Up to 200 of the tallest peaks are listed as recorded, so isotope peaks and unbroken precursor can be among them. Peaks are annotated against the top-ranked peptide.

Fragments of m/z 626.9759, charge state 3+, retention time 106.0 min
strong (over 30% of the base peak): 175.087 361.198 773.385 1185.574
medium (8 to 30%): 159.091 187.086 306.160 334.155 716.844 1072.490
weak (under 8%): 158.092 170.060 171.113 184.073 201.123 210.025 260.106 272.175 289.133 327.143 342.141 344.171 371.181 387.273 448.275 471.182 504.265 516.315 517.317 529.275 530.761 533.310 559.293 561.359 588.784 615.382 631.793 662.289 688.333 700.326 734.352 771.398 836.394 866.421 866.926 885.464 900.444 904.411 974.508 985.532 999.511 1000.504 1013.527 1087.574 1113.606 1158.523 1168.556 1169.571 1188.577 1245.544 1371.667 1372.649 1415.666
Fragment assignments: 158.092 is y1-NH3 | 159.091 is W immonium | 171.113 is int(IG) | 201.123 is int(LS) | 306.160 is a2 | 334.155 is b2 | 344.171 is y2-NH3 | 361.198 is y2 | 504.265 is b4 | 530.761 is y8++ | 631.793 is y10++ | 662.289 is y5 | 688.333 is y11++ | 716.844 is y12++ | 773.385 is y13++ | 866.421 is y14++ | 866.926 is y14++ isotope | 904.411 is y7 | 1158.523 is y9-NH3 | 1245.544 is y10-NH3
ID: FWIGLSDRELEGDWR
Certainty: 0.99
Chemical formula: C86H123N23O25; Theoretical neutral mass: 1877.9060 Da; Precursor error: -0.1 ppm; Explained intensity: 59%; Bonds covered: 9 of 14; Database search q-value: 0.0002; Measured neutral mass: 1877.906 Da; Specificity: one end was not made by the enzyme

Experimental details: Sample from Salmo salar. Sample details: material: blood plasma. The protein sample was treated with trypsin for digestion. Spectrometer: Q Exactive.